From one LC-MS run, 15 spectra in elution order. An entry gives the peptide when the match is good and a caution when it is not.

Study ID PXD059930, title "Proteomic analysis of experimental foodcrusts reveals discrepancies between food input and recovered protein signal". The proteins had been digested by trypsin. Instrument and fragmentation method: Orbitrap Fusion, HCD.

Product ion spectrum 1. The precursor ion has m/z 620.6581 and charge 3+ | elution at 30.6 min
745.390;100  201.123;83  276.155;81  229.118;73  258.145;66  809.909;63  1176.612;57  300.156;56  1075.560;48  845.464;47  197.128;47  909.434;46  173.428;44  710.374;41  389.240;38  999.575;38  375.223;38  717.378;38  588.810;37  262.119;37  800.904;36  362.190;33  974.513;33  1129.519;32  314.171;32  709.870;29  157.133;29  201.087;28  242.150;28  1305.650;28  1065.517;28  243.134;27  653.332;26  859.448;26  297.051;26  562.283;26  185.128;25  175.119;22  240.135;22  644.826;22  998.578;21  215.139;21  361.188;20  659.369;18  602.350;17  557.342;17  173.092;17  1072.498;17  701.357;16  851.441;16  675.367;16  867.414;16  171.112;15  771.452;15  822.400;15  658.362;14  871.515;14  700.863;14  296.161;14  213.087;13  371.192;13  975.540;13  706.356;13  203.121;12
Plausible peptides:
* AAVEALETTEKDQVVEK: 99%
Labelled peaks: 745.390: y13 2+, 201.123: internal-VE-CO, 276.155: y2, 229.118: internal-VE, 258.145: y2-H2O, 809.909: y14 2+, 1176.612: y10, 300.156: internal-AVE, 1075.560: y9, 845.464: y7, 710.374: y12 2+ iso1, 375.223: y3, 717.378: y6, 588.810: y10 2+, 800.904: y14-H2O 2+, 974.513: y8, 314.171: internal-EAL, 709.870: y12 2+, 157.133: internal-AL-CO, 201.087: internal-EA, 242.150: b3, 1305.650: y11, 243.134: internal-LE, 653.332: y11 2+, 859.448: y15 2+, 185.128: internal-AL, 215.139: internal-LE-CO, 602.350: y5, 173.092: internal-EA-CO, 701.357: y12-NH3 2+, 171.112: internal-AV, 700.863: y12-H2O 2+, 296.161: internal-EAL-H2O, 371.192: b4

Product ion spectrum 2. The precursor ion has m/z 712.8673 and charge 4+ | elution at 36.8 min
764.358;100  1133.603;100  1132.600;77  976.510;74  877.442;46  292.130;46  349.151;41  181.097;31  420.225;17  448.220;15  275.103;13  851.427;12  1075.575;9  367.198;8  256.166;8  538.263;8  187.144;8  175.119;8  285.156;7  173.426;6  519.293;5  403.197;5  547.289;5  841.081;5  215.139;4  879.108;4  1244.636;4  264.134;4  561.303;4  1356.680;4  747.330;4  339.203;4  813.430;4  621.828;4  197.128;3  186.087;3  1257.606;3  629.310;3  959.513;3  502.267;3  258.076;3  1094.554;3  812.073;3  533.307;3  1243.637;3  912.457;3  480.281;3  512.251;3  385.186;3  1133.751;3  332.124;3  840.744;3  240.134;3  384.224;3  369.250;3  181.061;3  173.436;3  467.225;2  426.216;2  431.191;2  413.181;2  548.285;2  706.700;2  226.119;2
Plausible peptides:
* LTLSADDSQKYVAVVYDKPWQHQR at M+1: 90%
Labelled peaks: 851.427: y6, 187.144: a2, 175.119: y1, 841.081: y21 3+ iso1, 215.139: b2, 1356.680: y10, 813.430: y13 2+, 197.128: b2-H2O, 1257.606: y9, 629.310: y9 2+, 1094.554: y8, 840.744: y21 3+, 426.216: y6 2+

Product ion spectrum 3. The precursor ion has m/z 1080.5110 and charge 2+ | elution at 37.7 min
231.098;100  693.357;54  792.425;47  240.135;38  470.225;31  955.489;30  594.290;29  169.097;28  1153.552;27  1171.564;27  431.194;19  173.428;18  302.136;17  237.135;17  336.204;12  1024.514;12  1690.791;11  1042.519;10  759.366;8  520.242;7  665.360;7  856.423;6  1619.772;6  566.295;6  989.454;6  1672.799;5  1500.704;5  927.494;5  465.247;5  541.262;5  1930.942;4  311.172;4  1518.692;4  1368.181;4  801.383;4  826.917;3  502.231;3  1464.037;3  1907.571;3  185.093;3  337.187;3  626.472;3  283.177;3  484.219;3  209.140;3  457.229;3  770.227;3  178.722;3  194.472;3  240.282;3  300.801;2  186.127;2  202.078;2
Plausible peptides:
* VHVEEVVYSEPSYTAPAAPD: 99%
Labelled peaks: 231.098: y2, 693.357: b6, 792.425: b7, 240.135: internal-APA, 470.225: y5, 955.489: b8, 594.290: b5, 169.097: internal-AP, 1153.552: b10-H2O, 1171.564: b10, 302.136: y3, 237.135: b2, 336.204: b3, 1024.514: b9-H2O, 1690.791: b15, 1042.519: b9, 520.242: internal-PSYTA, 665.360: a6, 1619.772: b14, 566.295: a5, 989.454: y10, 1672.799: b15-H2O, 1500.704: b13-H2O, 927.494: a8, 465.247: b4, 541.262: y6, 311.172: internal-APAA, 801.383: b14-H2O 2+, 185.093: internal-PS, 337.187: internal-PAAP, 209.140: a2, 457.229: internal-VEEV

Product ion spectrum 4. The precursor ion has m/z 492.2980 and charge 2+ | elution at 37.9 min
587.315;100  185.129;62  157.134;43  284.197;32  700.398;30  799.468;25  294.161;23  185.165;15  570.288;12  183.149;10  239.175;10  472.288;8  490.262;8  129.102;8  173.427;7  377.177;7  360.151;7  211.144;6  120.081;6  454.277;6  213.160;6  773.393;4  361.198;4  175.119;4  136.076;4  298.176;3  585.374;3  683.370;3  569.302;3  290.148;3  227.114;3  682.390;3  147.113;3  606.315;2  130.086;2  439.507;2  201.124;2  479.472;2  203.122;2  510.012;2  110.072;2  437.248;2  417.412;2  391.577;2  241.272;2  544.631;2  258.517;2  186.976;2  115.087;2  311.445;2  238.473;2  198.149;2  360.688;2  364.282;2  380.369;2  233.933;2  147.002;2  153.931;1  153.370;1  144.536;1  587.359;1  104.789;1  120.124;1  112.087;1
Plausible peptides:
* ALVLPISRD: 99%
Labelled peaks: 587.315: y5, 185.129: b2, 157.134: a2, 284.197: b3, 700.398: y6, 799.468: y7, 294.161: y5 2+, 185.165: internal-LV-CO, 570.288: y5-NH3, 183.149: internal-LP-CO, 490.262: y4, 377.177: y3, 360.151: y3-NH3, 211.144: internal-LP, 454.277: internal-PISR, 213.160: internal-LV, 298.176: internal-PIS, 683.370: y6-NH3, 569.302: y5-H2O, 290.148: y2, 682.390: y6-H2O, 201.124: internal-IS, 112.087: imm(R-NH3)

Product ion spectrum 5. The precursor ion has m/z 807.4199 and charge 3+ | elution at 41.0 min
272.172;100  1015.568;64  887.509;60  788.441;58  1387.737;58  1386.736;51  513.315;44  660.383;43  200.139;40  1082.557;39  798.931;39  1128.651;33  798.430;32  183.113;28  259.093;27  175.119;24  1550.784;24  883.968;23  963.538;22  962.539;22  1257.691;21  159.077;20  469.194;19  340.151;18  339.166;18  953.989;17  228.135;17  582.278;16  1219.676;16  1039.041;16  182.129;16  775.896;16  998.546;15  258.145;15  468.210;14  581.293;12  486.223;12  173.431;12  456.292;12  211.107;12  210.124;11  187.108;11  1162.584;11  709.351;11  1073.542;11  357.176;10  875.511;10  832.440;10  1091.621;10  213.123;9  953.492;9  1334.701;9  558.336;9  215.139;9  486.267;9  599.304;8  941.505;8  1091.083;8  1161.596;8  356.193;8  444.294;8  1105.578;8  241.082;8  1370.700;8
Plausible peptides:
* SAVSGLNQISEN[Deamidated]EKSGFINLVGR: 85%
Labelled peaks: 175.119: y1, 1550.784: y14, 963.538: y9 iso1, 962.539: y9, 159.077: b2, 953.989: y17 2+ iso1, 1219.676: y11, 775.896: y14 2+, 258.145: b3, 1073.542: y20-NH3 2+, 875.511: y8, 832.440: y15 2+, 953.492: y17 2+, 1334.701: y12, 558.336: y5, 444.294: y4

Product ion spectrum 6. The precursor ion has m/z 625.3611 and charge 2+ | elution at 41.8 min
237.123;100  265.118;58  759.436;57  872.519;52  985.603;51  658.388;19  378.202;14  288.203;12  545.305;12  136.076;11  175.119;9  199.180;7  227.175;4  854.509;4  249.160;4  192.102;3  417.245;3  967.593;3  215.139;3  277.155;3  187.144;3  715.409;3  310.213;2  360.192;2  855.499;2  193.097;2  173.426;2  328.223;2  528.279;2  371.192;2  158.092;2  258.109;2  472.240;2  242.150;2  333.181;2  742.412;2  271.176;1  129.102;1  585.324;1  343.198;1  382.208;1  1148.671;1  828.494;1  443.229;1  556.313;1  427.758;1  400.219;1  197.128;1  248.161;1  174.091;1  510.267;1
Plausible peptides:
* YTLLVTNVAGAK: 50%
* YTLLTVNVAGAK: 10%
The order of two neighbouring residues is in doubt.
Labelled peaks, taking the likeliest candidate: 237.123: a2, 265.118: b2, 759.436: y8, 872.519: y9, 985.603: y10, 378.202: b3, 136.076: imm(Y), 199.180: internal-LL-CO, 227.175: internal-LL, 854.509: y9-H2O, 967.593: y10-H2O, 215.139: internal-TL, 187.144: internal-TL-CO, 310.213: internal-TLL-H2O, 360.192: b3-H2O, 855.499: y9-NH3, 328.223: internal-TLL, 742.412: y8-NH3, 129.102: y1-H2O, 427.758: y9-H2O 2+, 197.128: internal-TL-H2O

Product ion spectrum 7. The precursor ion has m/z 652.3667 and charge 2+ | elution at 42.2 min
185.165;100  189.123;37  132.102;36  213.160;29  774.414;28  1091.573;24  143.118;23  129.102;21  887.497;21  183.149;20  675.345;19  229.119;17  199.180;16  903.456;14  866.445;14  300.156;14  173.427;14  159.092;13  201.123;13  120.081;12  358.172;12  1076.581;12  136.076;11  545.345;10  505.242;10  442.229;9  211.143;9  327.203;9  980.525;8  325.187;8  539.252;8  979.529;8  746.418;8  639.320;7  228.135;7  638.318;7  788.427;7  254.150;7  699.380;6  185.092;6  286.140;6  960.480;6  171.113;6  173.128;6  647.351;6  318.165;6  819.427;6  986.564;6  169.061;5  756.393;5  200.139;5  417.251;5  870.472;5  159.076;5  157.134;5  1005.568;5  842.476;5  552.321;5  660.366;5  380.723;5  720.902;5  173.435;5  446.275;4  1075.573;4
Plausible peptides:
* VINDKFGIVEGL: 99%
Labelled peaks: 185.165: a2, 189.123: y2, 132.102: y1, 213.160: b2, 774.414: b7, 1091.573: y10, 887.497: b8, 229.119: internal-VE, 300.156: y3-H2O, 201.123: internal-VE-CO, 120.081: imm(F), 358.172: internal-NDK, 505.242: internal-NDKF, 442.229: b4, 327.203: b3, 746.418: a7, 228.135: internal-IN, 699.380: b6-H2O, 286.140: internal-VEG, 171.113: y2-H2O, 318.165: y3, 986.564: b9, 200.139: internal-IN-CO, 417.251: internal-FGIV, 870.472: b8-NH3, 446.275: internal-KFGI

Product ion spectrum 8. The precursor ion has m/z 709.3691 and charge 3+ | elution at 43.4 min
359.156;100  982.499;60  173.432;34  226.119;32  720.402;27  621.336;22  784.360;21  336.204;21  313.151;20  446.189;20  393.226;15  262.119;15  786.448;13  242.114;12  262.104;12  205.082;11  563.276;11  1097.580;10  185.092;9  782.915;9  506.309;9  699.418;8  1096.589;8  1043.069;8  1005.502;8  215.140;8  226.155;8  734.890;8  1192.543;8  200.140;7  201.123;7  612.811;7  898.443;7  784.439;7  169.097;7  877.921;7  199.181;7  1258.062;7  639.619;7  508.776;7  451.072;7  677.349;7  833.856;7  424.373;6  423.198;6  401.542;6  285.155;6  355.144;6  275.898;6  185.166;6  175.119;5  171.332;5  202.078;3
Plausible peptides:
* VVHGIDVFDPKFNIVSPGAD: 99%
Labelled peaks: 359.156: y4, 982.499: b9, 226.119: internal-PGA, 720.402: b7, 621.336: b6, 336.204: b3, 313.151: internal-SPGA, 446.189: y5, 393.226: b4, 262.119: internal-FN, 242.114: internal-SPG, 262.104: y3, 205.082: y2, 185.092: internal-SP, 782.915: b14-NH3 2+, 506.309: b5, 699.418: internal-PKFNIV, 1005.502: y19-NH3 2+, 226.155: internal-PK, 734.890: b13 2+, 423.198: internal-HGID

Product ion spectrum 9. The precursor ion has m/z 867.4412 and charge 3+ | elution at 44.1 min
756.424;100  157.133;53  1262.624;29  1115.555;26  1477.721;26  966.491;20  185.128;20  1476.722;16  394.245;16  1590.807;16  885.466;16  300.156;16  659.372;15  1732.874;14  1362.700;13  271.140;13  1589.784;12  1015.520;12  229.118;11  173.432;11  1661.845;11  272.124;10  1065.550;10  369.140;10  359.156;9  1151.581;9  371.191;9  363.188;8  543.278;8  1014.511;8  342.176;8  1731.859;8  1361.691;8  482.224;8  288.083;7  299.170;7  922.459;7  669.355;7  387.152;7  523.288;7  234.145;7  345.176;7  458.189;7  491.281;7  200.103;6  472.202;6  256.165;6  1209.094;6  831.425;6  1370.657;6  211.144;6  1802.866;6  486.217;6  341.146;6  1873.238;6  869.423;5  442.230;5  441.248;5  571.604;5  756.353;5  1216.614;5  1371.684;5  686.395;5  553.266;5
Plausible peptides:
* ALDN[Deamidated]GVVAQAALDVFTEEPPAKESK: 75%
* ALDNGVVAQ[Deamidated]AALDVFTEEPPAKESK: 15%
Same sequence; the site is what is uncertain.
Labelled peaks, taking the likeliest candidate: 756.424: y7, 157.133: a2, 1262.624: y11, 1115.555: y10, 1477.721: y13 iso1, 185.128: b2, 1476.722: y13, 394.245: internal-PPAK, 885.466: y8, 300.156: b3, 659.372: y6, 1732.874: y16 iso1, 271.140: internal-AQA, 1589.784: y14, 1015.520: y19 2+, 229.118: internal-LD, 272.124: internal-N[Deamidated]GV, 371.191: internal-N[Deamidated]GVV, 363.188: y3, 1014.511: y9, 342.176: internal-AQAA, 1731.859: y16, 1361.691: y12, 288.083: internal-DN[Deamidated]G, 299.170: internal-VAQ, 922.459: b10-H2O, 387.152: internal-DN[Deamidated]GV, 523.288: internal-PPAKE, 234.145: y2, 345.176: y3-H2O, 491.281: y4, 200.103: internal-AQ, 472.202: b5, 256.165: internal-GVV, 869.423: b9, 553.266: b6-H2O

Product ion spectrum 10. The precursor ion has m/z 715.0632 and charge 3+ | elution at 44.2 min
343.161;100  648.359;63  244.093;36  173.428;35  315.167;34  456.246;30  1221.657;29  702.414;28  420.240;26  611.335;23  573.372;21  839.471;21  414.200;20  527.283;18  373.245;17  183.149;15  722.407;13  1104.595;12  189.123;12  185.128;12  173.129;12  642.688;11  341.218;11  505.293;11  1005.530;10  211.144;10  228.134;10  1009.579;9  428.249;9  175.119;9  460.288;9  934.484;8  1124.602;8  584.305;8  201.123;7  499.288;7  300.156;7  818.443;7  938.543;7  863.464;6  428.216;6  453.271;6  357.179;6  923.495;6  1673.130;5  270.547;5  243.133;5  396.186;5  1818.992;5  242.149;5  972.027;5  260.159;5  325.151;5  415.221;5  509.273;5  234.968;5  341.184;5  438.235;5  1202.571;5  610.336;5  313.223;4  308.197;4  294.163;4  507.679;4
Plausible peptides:
* SLPPLLEATPN[Deamidated]AVHELTLAR: 99%
Labelled peaks: 648.359: y18 3+, 1221.657: y11, 702.414: y6, 420.240: y7 2+, 611.335: y11 2+, 573.372: y5, 839.471: y7, 173.129: a2, 505.293: y9 2+, 1009.579: y9, 175.119: y1, 460.288: y4, 1124.602: y10, 201.123: b2, 818.443: y15 2+, 938.543: y8, 453.271: internal-PLLE, 972.027: y18 2+, 415.221: internal-LEAT, 308.197: internal-LPP

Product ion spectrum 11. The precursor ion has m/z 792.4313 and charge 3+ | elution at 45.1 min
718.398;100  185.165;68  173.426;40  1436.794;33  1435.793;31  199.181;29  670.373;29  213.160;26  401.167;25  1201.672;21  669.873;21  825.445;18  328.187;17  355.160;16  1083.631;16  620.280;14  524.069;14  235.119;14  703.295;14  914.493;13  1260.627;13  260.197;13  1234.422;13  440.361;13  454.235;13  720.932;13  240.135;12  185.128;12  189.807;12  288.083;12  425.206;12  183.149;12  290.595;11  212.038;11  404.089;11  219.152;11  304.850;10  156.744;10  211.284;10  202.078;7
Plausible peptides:
* VLDN[Deamidated]GLLVDPHEQQSIATALLK: 90%
Labelled peaks: 718.398: y13 2+, 185.165: a2, 1436.794: y13 iso1, 1435.793: y13, 670.373: y12 2+ iso1, 213.160: b2, 401.167: internal-LDN[Deamidated]G, 1201.672: y11, 669.873: y12 2+, 825.445: y15 2+, 328.187: b3, 620.280: internal-PHEQQ, 235.119: internal-PH, 260.197: y2, 185.128: internal-IA, 288.083: internal-DN[Deamidated]G, 425.206: b4-H2O

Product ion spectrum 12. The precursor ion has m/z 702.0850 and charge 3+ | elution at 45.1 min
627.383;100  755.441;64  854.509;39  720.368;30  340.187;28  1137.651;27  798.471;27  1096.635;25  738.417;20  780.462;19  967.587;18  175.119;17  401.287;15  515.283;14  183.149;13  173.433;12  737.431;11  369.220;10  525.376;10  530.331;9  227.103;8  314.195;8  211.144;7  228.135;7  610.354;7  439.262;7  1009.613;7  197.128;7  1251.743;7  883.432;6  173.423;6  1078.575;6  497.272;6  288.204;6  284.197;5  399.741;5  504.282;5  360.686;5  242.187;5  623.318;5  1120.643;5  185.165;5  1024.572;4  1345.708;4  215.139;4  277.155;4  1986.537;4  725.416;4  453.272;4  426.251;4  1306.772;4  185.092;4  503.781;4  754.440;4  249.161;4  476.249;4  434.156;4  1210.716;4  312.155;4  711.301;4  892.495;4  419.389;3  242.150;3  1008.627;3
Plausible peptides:
* GLIKIN[Deamidated]GTPIELVQPEILR: 95%
Labelled peaks: 627.383: y5, 755.441: y6, 854.509: y7, 340.187: internal-PIE, 1137.651: b11, 798.471: b8, 1096.635: y9, 738.417: y6-NH3, 780.462: b8-H2O, 967.587: y8, 175.119: y1, 401.287: y3, 183.149: internal-PI-CO, 737.431: y6-H2O, 369.220: y6-H2O 2+, 525.376: b5, 530.331: y4, 227.103: internal-PE, 314.195: y5 2+, 211.144: internal-PI, 228.135: internal-VQ, 610.354: y5-NH3, 439.262: b9-H2O 2+, 288.204: y2, 284.197: b3, 399.741: b8 2+, 242.187: internal-IK, 453.272: internal-PIEL, 1306.772: y11

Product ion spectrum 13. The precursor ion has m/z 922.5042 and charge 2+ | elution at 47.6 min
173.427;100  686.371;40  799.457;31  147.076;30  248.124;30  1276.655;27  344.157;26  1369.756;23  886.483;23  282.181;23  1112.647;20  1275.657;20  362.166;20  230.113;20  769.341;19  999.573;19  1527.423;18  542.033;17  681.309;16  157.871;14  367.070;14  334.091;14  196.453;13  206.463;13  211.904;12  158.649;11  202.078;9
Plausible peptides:
* VSEEKLISLLEQINTQ: 99%
Labelled peaks: 686.371: b6, 799.457: b7, 147.076: y1, 248.124: y2, 344.157: y3-H2O, 1369.756: b12, 886.483: b8, 1112.647: b10, 362.166: y3, 230.113: y2-H2O, 999.573: b9

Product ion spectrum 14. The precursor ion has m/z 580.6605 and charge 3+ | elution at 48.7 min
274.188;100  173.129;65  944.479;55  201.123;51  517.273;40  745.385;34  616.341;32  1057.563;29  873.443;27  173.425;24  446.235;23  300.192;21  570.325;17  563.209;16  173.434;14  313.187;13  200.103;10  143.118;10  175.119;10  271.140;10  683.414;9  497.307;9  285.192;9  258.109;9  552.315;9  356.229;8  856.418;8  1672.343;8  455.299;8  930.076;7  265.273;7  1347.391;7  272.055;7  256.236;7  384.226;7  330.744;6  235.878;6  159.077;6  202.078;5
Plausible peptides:
* SLVAAAGIIAQEVAGDVR: 99%
Labelled peaks: 274.188: y2, 173.129: a2, 944.479: y9, 201.123: b2, 517.273: y5, 745.385: y7, 616.341: y6, 1057.563: y10, 873.443: y8, 446.235: y4, 300.192: b3, 570.325: b7, 313.187: internal-IAQ, 200.103: internal-AQ, 175.119: y1, 271.140: internal-AAAG, 683.414: b8, 258.109: internal-QE, 552.315: b7-H2O, 856.418: y8-NH3

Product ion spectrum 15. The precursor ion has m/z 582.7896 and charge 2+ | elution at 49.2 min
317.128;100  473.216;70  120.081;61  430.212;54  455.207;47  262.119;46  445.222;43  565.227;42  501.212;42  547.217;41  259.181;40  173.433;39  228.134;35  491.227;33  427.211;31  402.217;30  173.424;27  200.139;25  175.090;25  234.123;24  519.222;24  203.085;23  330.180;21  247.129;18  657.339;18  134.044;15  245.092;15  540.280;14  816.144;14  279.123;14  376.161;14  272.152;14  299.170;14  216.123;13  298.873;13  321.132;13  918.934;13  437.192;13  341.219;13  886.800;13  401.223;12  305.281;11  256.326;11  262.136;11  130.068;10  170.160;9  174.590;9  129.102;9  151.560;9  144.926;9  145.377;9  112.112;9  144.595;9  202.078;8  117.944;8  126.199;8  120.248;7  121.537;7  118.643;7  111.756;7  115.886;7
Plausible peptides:
* MANLINFNLD: 99%
Labelled peaks: 317.128: b3, 120.081: imm(F), 430.212: b4, 402.217: a4, 175.090: a2, 203.085: b2, 247.129: y2, 657.339: b6, 134.044: y1, 376.161: internal-NFN, 299.170: internal-ANL, 341.219: internal-NLI